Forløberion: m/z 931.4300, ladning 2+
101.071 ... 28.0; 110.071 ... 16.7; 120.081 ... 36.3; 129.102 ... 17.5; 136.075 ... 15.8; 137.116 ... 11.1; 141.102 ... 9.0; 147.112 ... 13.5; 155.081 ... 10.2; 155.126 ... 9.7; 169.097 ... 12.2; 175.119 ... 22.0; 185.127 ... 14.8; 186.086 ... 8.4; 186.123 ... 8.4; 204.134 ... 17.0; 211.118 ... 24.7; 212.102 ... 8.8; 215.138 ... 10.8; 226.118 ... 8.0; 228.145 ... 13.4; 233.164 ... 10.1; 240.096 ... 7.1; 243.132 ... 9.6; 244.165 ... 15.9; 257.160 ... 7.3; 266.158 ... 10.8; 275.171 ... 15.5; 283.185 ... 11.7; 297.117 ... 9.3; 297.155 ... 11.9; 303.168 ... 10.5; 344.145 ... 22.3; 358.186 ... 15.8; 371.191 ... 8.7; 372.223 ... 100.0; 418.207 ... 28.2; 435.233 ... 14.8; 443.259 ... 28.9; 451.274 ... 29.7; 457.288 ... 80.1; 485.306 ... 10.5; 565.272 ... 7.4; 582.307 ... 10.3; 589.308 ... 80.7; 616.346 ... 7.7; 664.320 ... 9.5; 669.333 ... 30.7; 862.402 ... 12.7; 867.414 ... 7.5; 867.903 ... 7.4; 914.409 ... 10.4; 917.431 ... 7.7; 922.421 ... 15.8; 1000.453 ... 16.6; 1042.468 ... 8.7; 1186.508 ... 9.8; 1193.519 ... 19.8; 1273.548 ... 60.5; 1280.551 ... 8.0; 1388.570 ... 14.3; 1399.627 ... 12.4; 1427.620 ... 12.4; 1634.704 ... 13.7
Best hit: ARFVDSGEMAESFPYR (prob. 0.99)
Elemental formula: C82H120N22O26S | Calculated mass: 1860.8465 Da | Share of listed intensity explained: 43% | Bond coverage: 9 of 15 | Protein: Histone acetyltransferase p300 (EP300, Q09472) | Protein positions: 1341-1356 | Species: Homo sapiens | Residues the ladder does not order: A1-R2, F3-V4, G7-E8, M9-E11, P14-Y15
Fragment assignments: 175.119 = y1 | 435.233 = y3 | 582.307 = y4 | 669.333 = y5 | 1000.453 = y8 | 1186.508 = y10 | 1273.548 = y11 | 1388.570 = y12 | 1634.704 = y14 | 228.145 = b2 | 589.308 = b5 | 862.402 = b8 | 1193.519 = b11 | 1280.551 = b12 | 1427.620 = b13 | 418.207 = y3-NH3 | 565.272 = y4-NH3 | 211.118 = b2-NH3 | 358.186 = b3-NH3 | 1399.627 = a13 | 922.421 = precursor-H2O^2 | 120.081 = immonium F | 136.075 = immonium Y

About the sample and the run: Sample source (organism): Homo sapiens. The sample: strain: HEK293; material: cells; extract: total proteome; method: SILAC labelling; fraction: 01. The proteins were cleaved with trypsin. Fragmentation used: HCD.